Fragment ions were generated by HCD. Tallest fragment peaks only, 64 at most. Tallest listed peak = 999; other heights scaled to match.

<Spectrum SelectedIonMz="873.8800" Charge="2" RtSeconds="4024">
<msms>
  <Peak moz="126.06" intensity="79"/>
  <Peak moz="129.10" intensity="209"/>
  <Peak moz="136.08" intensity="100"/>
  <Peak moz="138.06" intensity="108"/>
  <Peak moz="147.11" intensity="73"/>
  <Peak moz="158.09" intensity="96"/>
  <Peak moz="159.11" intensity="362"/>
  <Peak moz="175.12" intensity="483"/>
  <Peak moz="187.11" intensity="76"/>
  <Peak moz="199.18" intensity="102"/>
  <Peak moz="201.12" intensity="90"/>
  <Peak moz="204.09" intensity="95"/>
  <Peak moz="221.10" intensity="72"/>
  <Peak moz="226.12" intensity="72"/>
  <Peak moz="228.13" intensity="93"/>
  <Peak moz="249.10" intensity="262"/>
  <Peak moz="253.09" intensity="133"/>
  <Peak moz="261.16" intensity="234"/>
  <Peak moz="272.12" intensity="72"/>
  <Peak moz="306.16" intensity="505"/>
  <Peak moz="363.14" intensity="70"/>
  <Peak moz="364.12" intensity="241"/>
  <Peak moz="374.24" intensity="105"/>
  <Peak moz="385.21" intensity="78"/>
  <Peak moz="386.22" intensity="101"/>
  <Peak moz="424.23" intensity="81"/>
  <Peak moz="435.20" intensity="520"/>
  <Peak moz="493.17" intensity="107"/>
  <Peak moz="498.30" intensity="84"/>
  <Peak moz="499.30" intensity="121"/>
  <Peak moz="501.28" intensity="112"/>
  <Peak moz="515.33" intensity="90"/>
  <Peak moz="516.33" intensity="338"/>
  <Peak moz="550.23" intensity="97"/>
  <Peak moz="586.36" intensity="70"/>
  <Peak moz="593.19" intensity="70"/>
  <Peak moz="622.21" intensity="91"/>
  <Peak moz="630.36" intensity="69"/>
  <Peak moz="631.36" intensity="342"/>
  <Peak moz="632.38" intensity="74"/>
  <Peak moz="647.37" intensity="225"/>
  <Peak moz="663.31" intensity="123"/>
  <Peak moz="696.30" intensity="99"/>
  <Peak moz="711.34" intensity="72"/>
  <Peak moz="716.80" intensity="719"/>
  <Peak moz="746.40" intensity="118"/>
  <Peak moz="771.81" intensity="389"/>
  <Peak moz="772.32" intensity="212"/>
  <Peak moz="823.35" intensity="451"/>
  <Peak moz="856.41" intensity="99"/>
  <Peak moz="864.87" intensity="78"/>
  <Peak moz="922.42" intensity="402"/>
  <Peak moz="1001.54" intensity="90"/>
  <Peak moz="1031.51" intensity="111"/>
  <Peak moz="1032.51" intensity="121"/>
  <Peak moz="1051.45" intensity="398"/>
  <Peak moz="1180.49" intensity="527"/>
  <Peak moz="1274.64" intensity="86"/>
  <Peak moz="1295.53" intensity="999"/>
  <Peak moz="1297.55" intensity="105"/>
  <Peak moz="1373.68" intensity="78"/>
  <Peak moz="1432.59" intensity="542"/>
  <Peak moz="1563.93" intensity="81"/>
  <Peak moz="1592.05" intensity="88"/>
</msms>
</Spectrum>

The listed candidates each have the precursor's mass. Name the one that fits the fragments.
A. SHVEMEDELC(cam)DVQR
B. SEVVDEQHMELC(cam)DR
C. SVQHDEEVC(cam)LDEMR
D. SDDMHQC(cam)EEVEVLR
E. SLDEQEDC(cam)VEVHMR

Candidate C: SVQHDEEVC(cam)LDEMR. Ion matches (b and y): 1 for A, 3 for B, 14 for C, 1 for D and 3 for E.

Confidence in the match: confident, 99%
Peak assignments:
158.09	y1-NH3
159.11	a2
175.12	y1
187.11	b2
228.13	int. VQ
253.09	int. HD
306.16	y2
435.20	y3
550.23	y4
663.31	y5
696.30	b6
716.80	y11 2+
771.81	y12-H2O 2+
772.32	y12-NH3 2+
823.35	y6
864.87	parent-H2O 2+
922.42	y7
1051.45	y8
1180.49	y9
1295.53	y10
1432.59	y11